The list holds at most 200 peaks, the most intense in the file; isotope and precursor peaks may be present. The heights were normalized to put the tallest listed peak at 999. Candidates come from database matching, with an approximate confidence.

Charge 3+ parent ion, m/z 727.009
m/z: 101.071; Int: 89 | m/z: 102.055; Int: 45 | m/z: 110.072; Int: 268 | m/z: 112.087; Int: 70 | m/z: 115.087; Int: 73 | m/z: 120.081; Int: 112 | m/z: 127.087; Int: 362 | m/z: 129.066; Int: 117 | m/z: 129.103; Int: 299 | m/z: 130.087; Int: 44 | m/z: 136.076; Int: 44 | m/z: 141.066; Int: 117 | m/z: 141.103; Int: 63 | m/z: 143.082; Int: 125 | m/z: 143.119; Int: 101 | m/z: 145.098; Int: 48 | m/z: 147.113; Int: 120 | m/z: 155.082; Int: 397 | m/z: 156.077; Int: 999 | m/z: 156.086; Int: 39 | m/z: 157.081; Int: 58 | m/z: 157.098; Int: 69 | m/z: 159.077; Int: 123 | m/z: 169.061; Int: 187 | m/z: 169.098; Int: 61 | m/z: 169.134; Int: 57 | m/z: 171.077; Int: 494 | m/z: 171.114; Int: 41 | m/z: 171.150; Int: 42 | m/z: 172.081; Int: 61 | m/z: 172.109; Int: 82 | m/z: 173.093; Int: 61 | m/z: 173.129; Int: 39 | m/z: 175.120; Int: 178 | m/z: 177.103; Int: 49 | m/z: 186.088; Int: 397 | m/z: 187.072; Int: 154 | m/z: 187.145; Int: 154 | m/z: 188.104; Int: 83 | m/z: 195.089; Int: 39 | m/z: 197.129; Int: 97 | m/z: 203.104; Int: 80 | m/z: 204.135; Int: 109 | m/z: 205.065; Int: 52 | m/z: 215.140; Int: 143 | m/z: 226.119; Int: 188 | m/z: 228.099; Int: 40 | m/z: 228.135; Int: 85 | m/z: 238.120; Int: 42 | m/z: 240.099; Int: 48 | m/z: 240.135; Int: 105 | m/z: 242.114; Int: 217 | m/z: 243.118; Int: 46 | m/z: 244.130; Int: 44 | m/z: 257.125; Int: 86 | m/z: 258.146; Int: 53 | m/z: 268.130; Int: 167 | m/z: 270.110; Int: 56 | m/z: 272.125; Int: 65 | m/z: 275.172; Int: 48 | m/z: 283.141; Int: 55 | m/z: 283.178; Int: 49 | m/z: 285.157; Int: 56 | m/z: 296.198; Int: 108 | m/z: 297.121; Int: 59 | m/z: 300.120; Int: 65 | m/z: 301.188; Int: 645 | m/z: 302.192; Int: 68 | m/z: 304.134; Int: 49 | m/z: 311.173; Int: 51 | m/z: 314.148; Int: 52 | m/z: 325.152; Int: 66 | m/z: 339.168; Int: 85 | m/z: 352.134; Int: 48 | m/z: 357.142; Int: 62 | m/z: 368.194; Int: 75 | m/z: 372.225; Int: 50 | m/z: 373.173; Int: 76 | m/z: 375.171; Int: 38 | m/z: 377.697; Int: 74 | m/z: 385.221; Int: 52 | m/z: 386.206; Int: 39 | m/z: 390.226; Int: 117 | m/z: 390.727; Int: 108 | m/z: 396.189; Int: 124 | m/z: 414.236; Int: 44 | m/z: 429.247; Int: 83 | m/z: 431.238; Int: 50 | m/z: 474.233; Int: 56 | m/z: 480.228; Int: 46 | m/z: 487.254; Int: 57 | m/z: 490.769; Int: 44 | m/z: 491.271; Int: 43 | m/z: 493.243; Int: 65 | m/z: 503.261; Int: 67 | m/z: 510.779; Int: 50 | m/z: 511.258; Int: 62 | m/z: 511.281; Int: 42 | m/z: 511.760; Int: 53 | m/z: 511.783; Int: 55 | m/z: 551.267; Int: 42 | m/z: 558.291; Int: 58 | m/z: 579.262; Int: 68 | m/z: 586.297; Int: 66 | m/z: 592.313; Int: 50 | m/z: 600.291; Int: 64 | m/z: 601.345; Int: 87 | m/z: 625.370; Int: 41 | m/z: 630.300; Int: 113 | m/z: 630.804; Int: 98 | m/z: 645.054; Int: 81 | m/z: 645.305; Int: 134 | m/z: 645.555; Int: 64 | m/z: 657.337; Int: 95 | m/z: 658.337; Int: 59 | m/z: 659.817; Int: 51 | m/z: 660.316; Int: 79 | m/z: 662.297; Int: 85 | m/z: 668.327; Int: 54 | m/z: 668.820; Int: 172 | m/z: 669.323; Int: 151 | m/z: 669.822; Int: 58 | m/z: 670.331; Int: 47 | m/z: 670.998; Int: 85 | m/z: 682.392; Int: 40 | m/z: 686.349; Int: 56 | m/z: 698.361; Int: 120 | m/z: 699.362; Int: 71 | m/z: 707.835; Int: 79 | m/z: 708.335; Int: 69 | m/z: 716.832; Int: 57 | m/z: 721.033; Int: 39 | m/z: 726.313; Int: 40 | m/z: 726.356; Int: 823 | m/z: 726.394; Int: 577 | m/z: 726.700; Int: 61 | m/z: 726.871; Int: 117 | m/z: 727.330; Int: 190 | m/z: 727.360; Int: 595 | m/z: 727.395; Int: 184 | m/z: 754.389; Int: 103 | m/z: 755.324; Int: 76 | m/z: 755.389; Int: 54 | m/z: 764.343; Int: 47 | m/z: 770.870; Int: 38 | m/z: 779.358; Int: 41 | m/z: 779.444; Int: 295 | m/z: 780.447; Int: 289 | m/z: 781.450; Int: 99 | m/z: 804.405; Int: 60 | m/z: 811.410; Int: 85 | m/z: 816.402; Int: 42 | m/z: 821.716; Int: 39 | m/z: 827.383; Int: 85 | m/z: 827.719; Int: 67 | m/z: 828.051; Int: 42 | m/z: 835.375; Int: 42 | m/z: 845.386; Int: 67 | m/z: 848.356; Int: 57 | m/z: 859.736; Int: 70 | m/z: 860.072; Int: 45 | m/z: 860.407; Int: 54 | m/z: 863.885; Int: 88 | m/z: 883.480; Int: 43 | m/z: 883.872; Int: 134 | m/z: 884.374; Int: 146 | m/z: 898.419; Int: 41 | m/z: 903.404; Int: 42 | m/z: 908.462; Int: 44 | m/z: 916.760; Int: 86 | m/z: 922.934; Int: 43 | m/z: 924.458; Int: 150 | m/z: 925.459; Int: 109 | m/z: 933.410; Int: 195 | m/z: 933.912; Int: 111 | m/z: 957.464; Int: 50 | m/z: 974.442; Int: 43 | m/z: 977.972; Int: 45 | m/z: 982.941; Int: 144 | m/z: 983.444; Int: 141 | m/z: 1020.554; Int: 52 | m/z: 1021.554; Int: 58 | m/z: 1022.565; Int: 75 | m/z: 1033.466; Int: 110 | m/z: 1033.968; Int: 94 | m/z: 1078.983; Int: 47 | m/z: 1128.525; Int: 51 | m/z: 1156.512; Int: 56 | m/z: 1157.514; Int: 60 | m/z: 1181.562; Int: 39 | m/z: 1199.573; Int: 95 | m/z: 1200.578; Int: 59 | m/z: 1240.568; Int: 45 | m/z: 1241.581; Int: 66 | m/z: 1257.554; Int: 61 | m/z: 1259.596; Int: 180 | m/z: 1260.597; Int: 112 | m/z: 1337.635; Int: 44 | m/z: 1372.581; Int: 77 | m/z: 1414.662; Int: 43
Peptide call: ITVVAGEHN[Deamidated]TEETEYTEQK (prob. 98%)
Mods: deamidation on N9
Monoisotopic mass: 2177.9964 Da
Share of listed intensity explained: 16%
Backbone bonds with an ion: 13 of 18
Measured neutral mass: 2178.005 Da
Order not fixed by the main ion series: G6-E7, T13-E14, Y15-E17
Fragment matches: {"147.11": "y1", "275.17": "y2", "668.33": "y5", "898.42": "y7", "1156.51": "y9", "1257.55": "y10", "1372.58": "y11", "755.32": "y12++", "848.36": "y14++", "883.87": "y15++", "933.41": "y16++", "982.94": "y17++", "1033.47": "y18++", "215.14": "b2", "129.10": "y1-H2O", "130.09": "y1-NH3", "258.15": "y2-NH3", "386.21": "y3-H2O", "487.25": "y4-H2O", "244.13": "y4-H2O++", "779.36": "y6-H2O", "197.13": "b2-H2O", "296.20": "b3-H2O", "187.15": "a2", "101.07": "immonium Q", "102.06": "immonium E", "110.07": "immonium H", "136.08": "immonium Y", "884.37": "y15++ isotope", "933.91": "y16++ isotope", "983.44": "y17++ isotope", "1033.97": "y18++ isotope", "1157.51": "y9 isotope"}

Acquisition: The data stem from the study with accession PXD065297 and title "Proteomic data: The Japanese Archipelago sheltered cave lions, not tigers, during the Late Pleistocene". Sample conditions: organism: Panthera leo; material: bone; setting: modern museum specimen; extract: ammonium bicarbonate extraction, trypsin digestion. Digest: trypsin. These are HCD spectra acquired on Orbitrap Exploris 480.